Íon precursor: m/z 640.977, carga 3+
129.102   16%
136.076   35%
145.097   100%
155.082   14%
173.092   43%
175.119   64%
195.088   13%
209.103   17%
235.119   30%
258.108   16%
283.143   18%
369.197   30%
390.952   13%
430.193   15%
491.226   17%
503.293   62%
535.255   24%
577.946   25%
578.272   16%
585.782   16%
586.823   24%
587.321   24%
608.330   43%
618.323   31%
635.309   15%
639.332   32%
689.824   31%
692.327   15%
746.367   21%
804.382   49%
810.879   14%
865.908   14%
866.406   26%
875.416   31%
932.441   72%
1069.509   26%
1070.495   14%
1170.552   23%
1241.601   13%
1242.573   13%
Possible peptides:
- TAQELHATHGAGEDTGAVR	secure
Modified residues: none
Calculated mass: 1919.9086 Da
Share of listed intensity explained: 69%
Backbone bonds with an ion: 13 of 18
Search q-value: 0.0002
Protein: Alpha-type protein kinase domain-containing protein (PTSG_03801, F2U5F4)
Neutral mass: 1919.909 Da
Residues the ladder does not order: T1-A2, G12-E13, T15-V18
Explained peaks: 145.10 = a2, 932.44 = y10, 175.12 = y1, 503.29 = y5, 804.38 = y8, 173.09 = b2, 618.32 = y6, 689.82 = y14++, 875.42 = y9, 866.41 = y17-NH3++, 1069.51 = y11, 535.26 = y11++, 1170.55 = y12, 746.37 = y15++, 283.14 = b3-H2O, 209.10 = internal HA, 258.11 = internal QE, 585.78 = y12++, 635.31 = p-NH3+++, 430.19 = b4, 810.88 = y16++, 155.08 = b2-H2O, 865.91 = y17-H2O++, 195.09 = internal HG, 1241.60 = y13

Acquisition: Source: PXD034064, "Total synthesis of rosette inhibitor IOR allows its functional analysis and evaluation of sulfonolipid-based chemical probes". Cleavage enzyme: trypsin.